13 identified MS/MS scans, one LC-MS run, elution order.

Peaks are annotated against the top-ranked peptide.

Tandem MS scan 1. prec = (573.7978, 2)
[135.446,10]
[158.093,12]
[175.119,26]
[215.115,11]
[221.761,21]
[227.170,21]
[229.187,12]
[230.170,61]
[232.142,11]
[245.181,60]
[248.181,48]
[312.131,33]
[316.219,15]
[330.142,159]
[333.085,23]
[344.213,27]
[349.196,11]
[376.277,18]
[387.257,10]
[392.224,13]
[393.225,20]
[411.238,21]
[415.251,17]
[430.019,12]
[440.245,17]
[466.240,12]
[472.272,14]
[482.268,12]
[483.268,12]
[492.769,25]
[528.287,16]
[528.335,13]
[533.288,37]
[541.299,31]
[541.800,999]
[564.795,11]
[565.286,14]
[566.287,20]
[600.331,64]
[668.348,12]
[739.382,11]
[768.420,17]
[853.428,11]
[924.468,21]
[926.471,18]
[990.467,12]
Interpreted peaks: 158.093 -> y1-NH3, 175.119 -> y1, 215.115 -> y2-NH3, 230.170 -> whole tag, 232.142 -> y2, 316.219 -> a1, 344.213 -> b1, 387.257 -> a2, 415.251 -> b2, 472.272 -> b3, 483.268 -> y5-CH4SO, 541.800 -> prec-CH4SO^2+, 564.795 -> prec-H2O^2+, 565.286 -> prec-NH3^2+, 600.331 -> b4, 668.348 -> y7-CH4SO, 739.382 -> y8-CH4SO, 768.420 -> b6
Top hit: [+229.1629]-NAGQPAM[+15.9949]GR [90%]
Explained intensity: 65%; Precursor neutral mass: 1145.581 Da

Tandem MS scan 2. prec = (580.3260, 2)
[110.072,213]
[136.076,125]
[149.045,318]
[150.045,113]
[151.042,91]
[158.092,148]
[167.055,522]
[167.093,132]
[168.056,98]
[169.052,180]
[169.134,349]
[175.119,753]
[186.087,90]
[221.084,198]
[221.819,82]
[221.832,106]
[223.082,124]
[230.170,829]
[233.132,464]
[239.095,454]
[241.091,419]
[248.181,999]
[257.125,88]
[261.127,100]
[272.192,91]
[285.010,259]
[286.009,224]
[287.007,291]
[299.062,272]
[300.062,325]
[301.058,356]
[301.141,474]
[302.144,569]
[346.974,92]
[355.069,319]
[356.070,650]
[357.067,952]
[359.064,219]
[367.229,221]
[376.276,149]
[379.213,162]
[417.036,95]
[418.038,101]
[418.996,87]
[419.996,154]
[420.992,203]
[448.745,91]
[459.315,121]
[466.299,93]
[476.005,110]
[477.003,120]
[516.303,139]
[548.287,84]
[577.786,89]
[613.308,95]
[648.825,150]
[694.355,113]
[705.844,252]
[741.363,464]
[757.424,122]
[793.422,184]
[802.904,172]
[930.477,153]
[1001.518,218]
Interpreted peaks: 110.072 -> immonium H, 136.076 -> immonium Y, 158.092 -> y1-NH3, 175.119 -> y1, 230.170 -> whole tag, 367.229 -> b1, 379.213 -> b5^2+, 466.299 -> b2, 694.355 -> y6, 757.424 -> b5, 793.422 -> y7
Top hit: [+229.1629]-HVGYAVER [90%]
Explained intensity: 18%; Taxon: Oceanidesulfovibrio marinus; Precursor neutral mass: 1158.637 Da

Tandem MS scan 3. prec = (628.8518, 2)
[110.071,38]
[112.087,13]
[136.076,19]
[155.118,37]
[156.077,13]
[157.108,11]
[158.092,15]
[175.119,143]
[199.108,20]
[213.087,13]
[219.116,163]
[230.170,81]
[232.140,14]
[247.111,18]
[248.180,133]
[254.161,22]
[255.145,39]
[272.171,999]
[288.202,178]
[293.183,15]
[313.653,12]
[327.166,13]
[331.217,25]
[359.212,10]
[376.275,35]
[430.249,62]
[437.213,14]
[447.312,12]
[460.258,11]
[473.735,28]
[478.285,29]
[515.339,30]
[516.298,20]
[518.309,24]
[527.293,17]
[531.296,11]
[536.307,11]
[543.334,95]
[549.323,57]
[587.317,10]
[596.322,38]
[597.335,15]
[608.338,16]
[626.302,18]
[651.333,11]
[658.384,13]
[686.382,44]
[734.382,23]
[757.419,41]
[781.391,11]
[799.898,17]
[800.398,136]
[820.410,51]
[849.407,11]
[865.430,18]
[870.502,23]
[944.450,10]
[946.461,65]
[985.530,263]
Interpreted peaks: 110.071 -> immonium H, 112.087 -> immonium R-NH3, 157.108 -> y1-H2O, 158.092 -> y1-NH3, 175.119 -> y1, 213.087 -> internal DP, 230.170 -> whole tag, 254.161 -> y2-H2O, 255.145 -> y2-NH3, 272.171 -> y2, 331.217 -> b1, 437.213 -> internal HAID, 478.285 -> b2, 549.323 -> b3, 658.384 -> a4, 686.382 -> b4, 757.419 -> b5, 870.502 -> b6, 985.530 -> b7
Top hit: [+229.1629]-TFAHAIDPR [99%]
Explained intensity: 56%; Precursor neutral mass: 1255.689 Da

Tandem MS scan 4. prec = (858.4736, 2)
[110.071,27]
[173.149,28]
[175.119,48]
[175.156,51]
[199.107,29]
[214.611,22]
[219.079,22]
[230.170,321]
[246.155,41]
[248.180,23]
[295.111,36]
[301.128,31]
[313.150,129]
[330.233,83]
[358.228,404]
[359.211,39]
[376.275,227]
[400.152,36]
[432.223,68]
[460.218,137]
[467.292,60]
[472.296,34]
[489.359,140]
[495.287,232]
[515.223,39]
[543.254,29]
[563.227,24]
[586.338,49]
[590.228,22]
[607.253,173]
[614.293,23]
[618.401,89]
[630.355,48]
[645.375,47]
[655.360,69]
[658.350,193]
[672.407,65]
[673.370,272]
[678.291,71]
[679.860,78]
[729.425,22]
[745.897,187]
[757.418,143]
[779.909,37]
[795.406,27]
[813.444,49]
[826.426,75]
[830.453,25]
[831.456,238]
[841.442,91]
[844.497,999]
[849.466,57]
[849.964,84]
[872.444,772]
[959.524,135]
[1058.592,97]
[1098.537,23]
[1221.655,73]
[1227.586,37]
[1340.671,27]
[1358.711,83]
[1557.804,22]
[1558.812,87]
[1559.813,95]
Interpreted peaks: 110.071 -> immonium H, 230.170 -> whole tag, 301.128 -> internal HY, 330.233 -> a1, 358.228 -> b1, 376.275 -> y1, 467.292 -> a2, 489.359 -> y2, 495.287 -> b2, 515.223 -> internal HYVD, 614.293 -> b8^2+, 618.401 -> y3, 630.355 -> a3, 658.350 -> b3, 679.860 -> y9^2+, 729.425 -> a4, 757.418 -> b4, 844.497 -> y5, 849.466 -> prec-H2O^2+, 849.964 -> prec-NH3^2+, 872.444 -> b5, 959.524 -> y6, 1058.592 -> y7, 1098.537 -> b7, 1221.655 -> y8, 1227.586 -> b8, 1340.671 -> b9, 1358.711 -> y9
Top hit: [+229.1629]-QHYVDPEELK[+229.1629] [99%]
Explained intensity: 65%; Precursor neutral mass: 1714.933 Da

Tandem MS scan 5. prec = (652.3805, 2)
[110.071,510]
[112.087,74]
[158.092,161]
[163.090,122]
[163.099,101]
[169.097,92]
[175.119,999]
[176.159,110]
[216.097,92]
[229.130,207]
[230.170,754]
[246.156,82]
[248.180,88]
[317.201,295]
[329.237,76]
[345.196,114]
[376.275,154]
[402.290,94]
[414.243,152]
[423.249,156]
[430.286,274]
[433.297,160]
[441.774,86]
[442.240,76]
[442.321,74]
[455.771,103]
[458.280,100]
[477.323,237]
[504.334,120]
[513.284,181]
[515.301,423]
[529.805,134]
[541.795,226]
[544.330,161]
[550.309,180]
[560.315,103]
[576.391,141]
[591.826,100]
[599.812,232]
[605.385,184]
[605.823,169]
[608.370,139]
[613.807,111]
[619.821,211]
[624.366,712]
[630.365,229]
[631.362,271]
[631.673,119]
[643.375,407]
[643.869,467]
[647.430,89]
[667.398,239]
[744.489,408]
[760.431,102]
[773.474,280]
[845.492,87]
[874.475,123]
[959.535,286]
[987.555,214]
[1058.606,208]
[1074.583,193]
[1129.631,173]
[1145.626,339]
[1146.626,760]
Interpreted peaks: 112.087 -> immonium R-NH3, 158.092 -> y1-NH3, 175.119 -> y1, 229.130 -> y2-NH3, 230.170 -> whole tag, 246.156 -> y2, 317.201 -> b1, 402.290 -> a2, 430.286 -> b2, 442.240 -> y4-NH3, 544.330 -> b3, 560.315 -> y5, 631.362 -> b4, 643.375 -> prec-H2O^2+, 643.869 -> prec-NH3^2+, 760.431 -> y7, 845.492 -> b6, 874.475 -> y8, 959.535 -> b7, 987.555 -> y9, 1058.606 -> b8, 1129.631 -> b9
Top hit: [+229.1629]-SLNSITNVAR [99%]
Explained intensity: 40%; Precursor neutral mass: 1302.746 Da

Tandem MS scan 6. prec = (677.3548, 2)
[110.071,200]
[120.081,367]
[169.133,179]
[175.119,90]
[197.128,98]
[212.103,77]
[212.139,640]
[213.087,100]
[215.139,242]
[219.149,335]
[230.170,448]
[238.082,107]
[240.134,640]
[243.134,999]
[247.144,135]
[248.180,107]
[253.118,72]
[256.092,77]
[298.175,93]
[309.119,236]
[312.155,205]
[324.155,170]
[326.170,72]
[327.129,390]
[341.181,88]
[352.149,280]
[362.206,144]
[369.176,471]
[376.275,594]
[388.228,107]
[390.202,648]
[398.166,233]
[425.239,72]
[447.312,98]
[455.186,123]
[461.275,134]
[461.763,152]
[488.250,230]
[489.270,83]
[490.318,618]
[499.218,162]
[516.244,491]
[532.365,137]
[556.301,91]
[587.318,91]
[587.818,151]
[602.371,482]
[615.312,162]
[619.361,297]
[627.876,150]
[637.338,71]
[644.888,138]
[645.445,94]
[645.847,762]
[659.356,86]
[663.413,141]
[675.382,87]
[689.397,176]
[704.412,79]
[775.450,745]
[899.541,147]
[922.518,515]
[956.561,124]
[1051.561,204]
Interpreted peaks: 120.081 -> immonium F, 230.170 -> whole tag, 376.275 -> y1, 388.228 -> y5^2+, 390.202 -> internal LEF, 461.763 -> y6^2+, 489.270 -> internal LEFV, 490.318 -> y2, 619.361 -> y3, 659.356 -> y4-NH3, 775.450 -> y5, 922.518 -> y6, 1051.561 -> y7
Top hit: [+42.0106]-M[+15.9949]LEFVGENK[+229.1629] [90%]
Explained intensity: 31%; Taxon: Oceanidesulfovibrio marinus; Precursor neutral mass: 1352.695 Da

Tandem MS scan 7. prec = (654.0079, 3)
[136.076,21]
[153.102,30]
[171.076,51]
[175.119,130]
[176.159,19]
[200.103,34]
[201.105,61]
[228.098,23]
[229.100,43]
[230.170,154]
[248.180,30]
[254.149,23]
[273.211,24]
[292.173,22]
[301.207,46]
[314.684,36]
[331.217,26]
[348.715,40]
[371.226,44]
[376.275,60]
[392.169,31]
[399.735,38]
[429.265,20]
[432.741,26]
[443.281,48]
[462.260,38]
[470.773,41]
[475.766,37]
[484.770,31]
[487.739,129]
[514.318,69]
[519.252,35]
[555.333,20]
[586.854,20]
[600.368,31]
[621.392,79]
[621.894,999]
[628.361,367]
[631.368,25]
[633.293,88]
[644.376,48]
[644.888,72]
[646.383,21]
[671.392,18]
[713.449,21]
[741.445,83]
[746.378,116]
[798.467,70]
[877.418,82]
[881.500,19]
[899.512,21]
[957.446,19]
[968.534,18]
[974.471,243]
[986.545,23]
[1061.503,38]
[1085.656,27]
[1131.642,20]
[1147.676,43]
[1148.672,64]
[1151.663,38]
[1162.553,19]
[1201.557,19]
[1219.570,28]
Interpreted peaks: 175.119 -> y1, 230.170 -> whole tag, 443.281 -> b2, 487.739 -> y8^2+, 514.318 -> b3, 519.252 -> y4, 600.368 -> a4, 628.361 -> b4, 633.293 -> y5, 713.449 -> a5, 741.445 -> b5, 746.378 -> y6, 798.467 -> b6, 877.418 -> y7, 881.500 -> b7-H2O, 899.512 -> b7, 957.446 -> y8-NH3, 968.534 -> b8-H2O, 974.471 -> y8, 986.545 -> b8, 1061.503 -> y9, 1162.553 -> y10, 1201.557 -> y11-H2O, 1219.570 -> y11
Top hit: [+229.1629]-VNANIGTSPMLNNTER [99%]
Explained intensity: 44%; Precursor neutral mass: 1959.002 Da

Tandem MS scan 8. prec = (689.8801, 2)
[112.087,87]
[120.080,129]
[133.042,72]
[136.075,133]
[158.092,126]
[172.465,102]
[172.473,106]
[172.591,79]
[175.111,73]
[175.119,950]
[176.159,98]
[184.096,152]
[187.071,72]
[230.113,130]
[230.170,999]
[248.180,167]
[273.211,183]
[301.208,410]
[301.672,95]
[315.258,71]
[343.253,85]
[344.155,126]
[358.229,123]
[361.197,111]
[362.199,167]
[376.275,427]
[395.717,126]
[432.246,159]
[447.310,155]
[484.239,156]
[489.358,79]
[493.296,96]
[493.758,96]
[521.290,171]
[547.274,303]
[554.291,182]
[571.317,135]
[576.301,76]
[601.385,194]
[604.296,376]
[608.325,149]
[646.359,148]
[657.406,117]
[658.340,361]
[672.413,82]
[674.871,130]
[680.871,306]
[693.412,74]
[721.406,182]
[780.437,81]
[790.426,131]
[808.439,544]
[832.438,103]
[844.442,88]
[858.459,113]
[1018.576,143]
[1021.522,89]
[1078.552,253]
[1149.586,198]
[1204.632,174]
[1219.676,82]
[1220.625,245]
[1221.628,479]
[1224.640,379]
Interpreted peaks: 112.087 -> immonium R-NH3, 136.075 -> immonium Y, 158.092 -> y1-NH3, 175.119 -> y1, 187.071 -> internal GE, 230.170 -> whole tag, 273.211 -> a1, 301.208 -> b1, 344.155 -> y3-NH3, 358.229 -> b2, 493.296 -> a3, 521.290 -> b3, 554.291 -> y5-NH3, 571.317 -> y5, 608.325 -> b4, 658.340 -> y6, 680.871 -> prec-H2O^2+, 693.412 -> a5, 721.406 -> b5, 790.426 -> b6-H2O, 808.439 -> b6, 858.459 -> y8, 1018.576 -> b8, 1021.522 -> y9, 1078.552 -> y10, 1204.632 -> b10
Top hit: [+229.1629]-AGYSLSPLGER [99%]
Explained intensity: 52%; Taxon: Oceanidesulfovibrio marinus; Precursor neutral mass: 1377.746 Da

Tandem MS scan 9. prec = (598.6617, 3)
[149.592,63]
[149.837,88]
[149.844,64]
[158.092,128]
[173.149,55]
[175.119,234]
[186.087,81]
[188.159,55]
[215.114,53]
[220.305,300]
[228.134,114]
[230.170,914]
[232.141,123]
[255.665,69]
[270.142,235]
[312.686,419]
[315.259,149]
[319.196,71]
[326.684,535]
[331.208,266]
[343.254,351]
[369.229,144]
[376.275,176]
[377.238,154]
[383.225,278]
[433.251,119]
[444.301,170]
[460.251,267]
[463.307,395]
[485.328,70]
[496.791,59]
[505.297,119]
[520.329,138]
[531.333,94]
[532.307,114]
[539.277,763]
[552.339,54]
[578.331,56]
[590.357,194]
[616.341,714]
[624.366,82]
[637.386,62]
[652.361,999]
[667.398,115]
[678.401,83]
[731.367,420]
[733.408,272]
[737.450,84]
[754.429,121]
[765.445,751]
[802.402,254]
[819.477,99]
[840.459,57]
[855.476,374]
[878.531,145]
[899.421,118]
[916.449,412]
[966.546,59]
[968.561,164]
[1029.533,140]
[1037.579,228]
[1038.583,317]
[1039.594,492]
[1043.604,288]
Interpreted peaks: 158.092 -> y1-NH3, 175.119 -> y1, 186.087 -> internal NA, 215.114 -> y2-NH3, 228.134 -> internal LN, 230.170 -> whole tag, 232.141 -> y2, 270.142 -> b3^2+, 326.684 -> b4^2+, 331.208 -> y3, 383.225 -> b5^2+, 460.251 -> y4, 496.791 -> b7^2+, 532.307 -> b8^2+, 539.277 -> b3, 616.341 -> y6, 624.366 -> a4, 652.361 -> b4, 731.367 -> y7, 737.450 -> a5, 765.445 -> b5, 802.402 -> y8, 878.531 -> b6, 899.421 -> y9-NH3, 916.449 -> y9, 1029.533 -> y10
Top hit: [+229.1629]-HGDILLNADGVEVGR [99%]
Explained intensity: 57%; Taxon: Oceanidesulfovibrio marinus; Precursor neutral mass: 1792.963 Da
Likely also present: [+229.1629]-LTSFGSK[+229.1629]/2 at m/z 599.37, with 376.275 -> y1, 444.301 -> b2, 463.307 -> y2, 520.329 -> y3, 531.333 -> b3, 667.398 -> y4, 678.401 -> b4, 754.429 -> y5, 855.476 -> y6

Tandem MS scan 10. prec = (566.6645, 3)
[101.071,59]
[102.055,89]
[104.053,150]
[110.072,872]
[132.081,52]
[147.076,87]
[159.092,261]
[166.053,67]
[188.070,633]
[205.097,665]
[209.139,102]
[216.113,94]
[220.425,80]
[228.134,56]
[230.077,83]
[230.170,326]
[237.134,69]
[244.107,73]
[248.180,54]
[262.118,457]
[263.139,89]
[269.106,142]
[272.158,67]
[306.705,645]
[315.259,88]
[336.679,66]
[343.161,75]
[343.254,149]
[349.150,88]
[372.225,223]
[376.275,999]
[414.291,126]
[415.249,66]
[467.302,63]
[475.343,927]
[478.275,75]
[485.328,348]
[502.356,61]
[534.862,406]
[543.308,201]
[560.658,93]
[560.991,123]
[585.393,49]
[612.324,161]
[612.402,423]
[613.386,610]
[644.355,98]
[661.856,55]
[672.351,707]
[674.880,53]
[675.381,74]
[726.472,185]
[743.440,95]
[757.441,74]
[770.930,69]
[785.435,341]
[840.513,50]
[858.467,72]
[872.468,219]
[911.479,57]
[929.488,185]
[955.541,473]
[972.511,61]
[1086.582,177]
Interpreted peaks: 101.071 -> immonium Q, 104.053 -> immonium M, 110.072 -> immonium H, 209.139 -> internal HV-CO, 228.134 -> internal IN, 230.077 -> internal ND, 230.170 -> whole tag, 237.134 -> internal HV, 269.106 -> internal MH, 306.705 -> y3^2+, 315.259 -> a1, 343.161 -> internal IND, 343.254 -> b1, 372.225 -> y4^2+, 376.275 -> y1, 414.291 -> b2, 475.343 -> y2, 485.328 -> b3, 560.658 -> prec-H2O^3+, 560.991 -> prec-NH3^3+, 585.393 -> a4, 612.324 -> b9^2+, 612.402 -> y3, 613.386 -> b4, 661.856 -> b10^2+, 726.472 -> b5, 743.440 -> y4, 840.513 -> b6, 858.467 -> y5, 955.541 -> b7, 972.511 -> y6, 1086.582 -> b8
Top hit: [+229.1629]-IAAQINDMHVK[+229.1629] [99%]
Explained intensity: 59%; Taxon: Oceanidesulfovibrio marinus; Precursor neutral mass: 1696.972 Da

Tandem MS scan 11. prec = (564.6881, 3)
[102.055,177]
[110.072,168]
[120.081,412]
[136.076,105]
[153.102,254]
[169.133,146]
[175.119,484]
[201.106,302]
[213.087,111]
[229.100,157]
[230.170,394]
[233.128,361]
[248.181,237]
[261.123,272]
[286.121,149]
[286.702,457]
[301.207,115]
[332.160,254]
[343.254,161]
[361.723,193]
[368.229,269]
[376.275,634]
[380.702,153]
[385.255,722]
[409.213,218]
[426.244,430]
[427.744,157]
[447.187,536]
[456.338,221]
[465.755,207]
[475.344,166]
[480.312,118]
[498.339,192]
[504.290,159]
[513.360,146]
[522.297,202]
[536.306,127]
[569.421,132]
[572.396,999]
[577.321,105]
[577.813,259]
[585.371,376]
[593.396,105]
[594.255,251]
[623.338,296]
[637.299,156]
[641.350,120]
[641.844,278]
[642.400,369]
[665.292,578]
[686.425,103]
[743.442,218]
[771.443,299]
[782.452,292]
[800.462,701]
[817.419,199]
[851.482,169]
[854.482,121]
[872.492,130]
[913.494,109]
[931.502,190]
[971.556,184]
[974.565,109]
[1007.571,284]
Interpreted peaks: 102.055 -> immonium E, 110.072 -> immonium H, 230.170 -> whole tag, 286.702 -> y3^2+, 361.723 -> b4^2+, 376.275 -> y1, 426.244 -> b5^2+, 475.344 -> y2, 480.312 -> b2, 504.290 -> b7^2+, 572.396 -> y3, 593.396 -> b3, 851.482 -> b5, 1007.571 -> b7
Top hit: [+229.1629]-HLLEEVGIPVK[+229.1629] [98%]
Explained intensity: 27%; Taxon: Oceanidesulfovibrio marinus; Precursor neutral mass: 1691.042 Da

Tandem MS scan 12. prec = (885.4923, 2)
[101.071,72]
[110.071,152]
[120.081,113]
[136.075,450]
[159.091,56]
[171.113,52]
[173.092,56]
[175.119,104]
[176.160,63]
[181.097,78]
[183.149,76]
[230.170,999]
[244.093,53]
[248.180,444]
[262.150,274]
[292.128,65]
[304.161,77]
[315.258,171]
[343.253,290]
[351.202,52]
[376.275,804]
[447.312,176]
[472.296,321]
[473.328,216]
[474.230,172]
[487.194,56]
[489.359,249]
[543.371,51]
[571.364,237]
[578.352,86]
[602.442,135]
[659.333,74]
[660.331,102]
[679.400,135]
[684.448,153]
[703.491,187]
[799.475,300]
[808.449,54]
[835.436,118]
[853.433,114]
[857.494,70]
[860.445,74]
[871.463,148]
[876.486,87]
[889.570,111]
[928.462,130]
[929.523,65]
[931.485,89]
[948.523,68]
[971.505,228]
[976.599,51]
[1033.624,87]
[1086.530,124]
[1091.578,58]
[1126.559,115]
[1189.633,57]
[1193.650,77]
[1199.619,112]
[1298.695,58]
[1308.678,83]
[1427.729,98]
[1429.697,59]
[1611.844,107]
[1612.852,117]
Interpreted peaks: 136.075 -> immonium Y, 230.170 -> whole tag, 315.258 -> a1, 343.253 -> b1, 376.275 -> y1, 447.312 -> y2, 472.296 -> b2, 543.371 -> a3, 571.364 -> b3, 578.352 -> y3, 679.400 -> y4, 684.448 -> b4, 799.475 -> b5, 808.449 -> y5, 876.486 -> prec-H2O^2+, 971.505 -> y6, 1086.530 -> y7, 1091.578 -> b7, 1199.619 -> y8, 1298.695 -> y9, 1427.729 -> y10
Top hit: [+229.1629]-IEVIDYETMAK[+229.1629] [99%]
Explained intensity: 51%; Taxon: Oceanidesulfovibrio marinus; Precursor neutral mass: 1768.970 Da

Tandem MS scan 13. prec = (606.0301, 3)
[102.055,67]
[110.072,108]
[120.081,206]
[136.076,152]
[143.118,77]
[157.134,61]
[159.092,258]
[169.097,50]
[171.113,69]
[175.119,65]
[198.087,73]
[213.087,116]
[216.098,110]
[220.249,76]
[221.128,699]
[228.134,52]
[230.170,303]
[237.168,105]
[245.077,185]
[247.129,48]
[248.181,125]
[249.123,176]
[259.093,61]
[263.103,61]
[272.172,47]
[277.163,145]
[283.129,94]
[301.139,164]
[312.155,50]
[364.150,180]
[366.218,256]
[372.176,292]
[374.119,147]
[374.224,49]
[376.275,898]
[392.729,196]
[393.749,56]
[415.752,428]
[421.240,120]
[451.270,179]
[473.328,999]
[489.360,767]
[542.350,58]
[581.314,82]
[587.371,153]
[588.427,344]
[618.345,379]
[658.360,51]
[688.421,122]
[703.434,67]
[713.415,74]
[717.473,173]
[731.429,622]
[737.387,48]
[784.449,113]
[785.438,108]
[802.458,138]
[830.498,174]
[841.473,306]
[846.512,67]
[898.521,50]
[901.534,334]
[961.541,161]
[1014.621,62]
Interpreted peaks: 120.081 -> immonium F, 230.170 -> whole tag, 237.168 -> y2^2+, 374.224 -> b2, 376.275 -> y1, 392.729 -> y5-H2O^2+, 473.328 -> y2, 587.371 -> y3, 618.345 -> b4, 688.421 -> y4, 703.434 -> a5, 713.415 -> b5-H2O, 731.429 -> b5, 784.449 -> y5-H2O, 785.438 -> y5-NH3, 802.458 -> y5, 830.498 -> b6, 898.521 -> y6-NH3, 901.534 -> b7, 1014.621 -> b8
Top hit: [+229.1629]-GSPFIVAINTNPK[+229.1629] [99%]
Explained intensity: 43%; Taxon: Oceanidesulfovibrio marinus; Precursor neutral mass: 1815.068 Da

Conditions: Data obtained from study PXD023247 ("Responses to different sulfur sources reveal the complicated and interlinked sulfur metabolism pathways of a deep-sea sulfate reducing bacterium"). Sample species: Oceanidesulfovibrio marinus. Recorded for this sample: run type: fraction series; strain: CS1; material: cells. Proteins were subjected to digestion with trypsin. MS/MS on Q Exactive Plus, fragmentation by HCD.